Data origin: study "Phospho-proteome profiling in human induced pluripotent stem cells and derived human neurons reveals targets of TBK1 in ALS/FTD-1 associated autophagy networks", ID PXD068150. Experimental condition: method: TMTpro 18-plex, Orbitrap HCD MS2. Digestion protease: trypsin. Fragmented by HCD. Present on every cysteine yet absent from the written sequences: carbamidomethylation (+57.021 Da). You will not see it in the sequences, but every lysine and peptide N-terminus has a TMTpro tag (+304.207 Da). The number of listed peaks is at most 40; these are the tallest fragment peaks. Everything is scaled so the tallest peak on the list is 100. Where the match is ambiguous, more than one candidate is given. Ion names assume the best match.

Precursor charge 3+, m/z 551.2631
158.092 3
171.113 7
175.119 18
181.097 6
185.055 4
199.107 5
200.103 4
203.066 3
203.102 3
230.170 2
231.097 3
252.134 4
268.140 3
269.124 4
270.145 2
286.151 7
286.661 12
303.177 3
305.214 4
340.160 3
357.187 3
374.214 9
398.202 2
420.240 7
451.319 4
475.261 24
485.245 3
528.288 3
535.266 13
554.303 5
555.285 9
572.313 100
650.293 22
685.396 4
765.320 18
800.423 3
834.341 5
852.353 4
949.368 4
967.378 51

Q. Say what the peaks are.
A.
  158.092 y1-NH3
  171.113 int. PT-CO
  175.119 y1
  181.097 int. PT-H2O
  185.055 int. DS-H2O
  199.107 int. PT
  200.103 int. AQ
  203.066 int. DS
  252.134 int. PTA-H2O
  270.145 int. PTA
  286.151 y2-NH3
  286.661 y5^2+
  303.177 y2
  305.214 intact tag
  357.187 y3-NH3
  374.214 y3
  398.202 int. PTAQ
  420.240 b1
  475.261 y4
  535.266 b2
  554.303 y5-H2O
  555.285 y5-NH3
  572.313 y5
  650.293 b3
  685.396 y6
  765.320 b4
  800.423 y7
  834.341 b5-H2O
  852.353 b5
  949.368 b6-H2O
  967.378 b6

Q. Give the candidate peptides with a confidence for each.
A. DDDDSDIPTAQR
Certainty: 0.99
Not ruled out: none in contention

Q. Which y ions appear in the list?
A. y1, y2, y3, y4, y5, y6 and y7.

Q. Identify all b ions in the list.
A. b1, b2, b3, b4, b5 and b6.

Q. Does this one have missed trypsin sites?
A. No.

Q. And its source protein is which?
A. C-Jun-amino-terminal kinase-interacting protein 4 (SPAG9, O60271), residues 489 to 500.